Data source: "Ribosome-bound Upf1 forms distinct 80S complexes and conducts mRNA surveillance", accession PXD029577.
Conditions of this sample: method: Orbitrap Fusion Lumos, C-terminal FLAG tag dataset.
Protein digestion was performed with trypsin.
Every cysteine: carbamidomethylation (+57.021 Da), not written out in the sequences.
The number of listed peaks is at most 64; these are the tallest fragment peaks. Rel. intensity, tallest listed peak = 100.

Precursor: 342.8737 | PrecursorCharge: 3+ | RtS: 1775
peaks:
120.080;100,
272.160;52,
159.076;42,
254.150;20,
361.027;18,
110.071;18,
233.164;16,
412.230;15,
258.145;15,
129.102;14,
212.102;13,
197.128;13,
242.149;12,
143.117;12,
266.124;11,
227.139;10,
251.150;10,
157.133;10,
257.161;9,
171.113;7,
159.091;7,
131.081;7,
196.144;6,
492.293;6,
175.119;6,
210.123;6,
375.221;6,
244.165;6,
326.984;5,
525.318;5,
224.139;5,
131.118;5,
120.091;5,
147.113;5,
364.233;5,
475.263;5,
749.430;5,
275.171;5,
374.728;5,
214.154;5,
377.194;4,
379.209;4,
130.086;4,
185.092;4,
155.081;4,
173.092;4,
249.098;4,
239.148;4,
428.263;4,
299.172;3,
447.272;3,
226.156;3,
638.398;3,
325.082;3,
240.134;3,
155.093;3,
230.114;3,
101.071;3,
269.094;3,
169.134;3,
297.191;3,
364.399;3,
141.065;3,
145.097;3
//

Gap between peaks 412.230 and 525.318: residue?
A residue mass of 113.084, that of leucine or isoleucine (L/I), matches the observed gap of 113.088.

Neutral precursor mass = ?
1025.599 Da [(m/z − 1.00728) × 3].

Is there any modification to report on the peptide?
No.

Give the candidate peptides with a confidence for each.
#1 FIQLLHQK (high, 99%)

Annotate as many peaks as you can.
147.11: y1 +K
275.17: y2 +Q
412.23: y3 +H
525.32: y4 +L
638.40: y5 +L
129.10: y1-H2O
130.09: y1-NH3
257.16: y2-H2O
258.15: y2-NH3
749.43: y6-NH3
375.22: y6-NH3^2+
233.16: a2
364.23: internal LLH
379.21: internal LHQ
492.29: internal QLLH
101.07: Imm-Q
110.07: Imm-H
120.08: Imm-F

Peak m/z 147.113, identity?
At m/z 147.113: y1, corresponding to the last residue (K), charge 1+.

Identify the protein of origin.
S-adenosyl-L-methionine-dependent tRNA 4-demethylwyosine synthase (TYW1, Q08960), residues 560 to 567.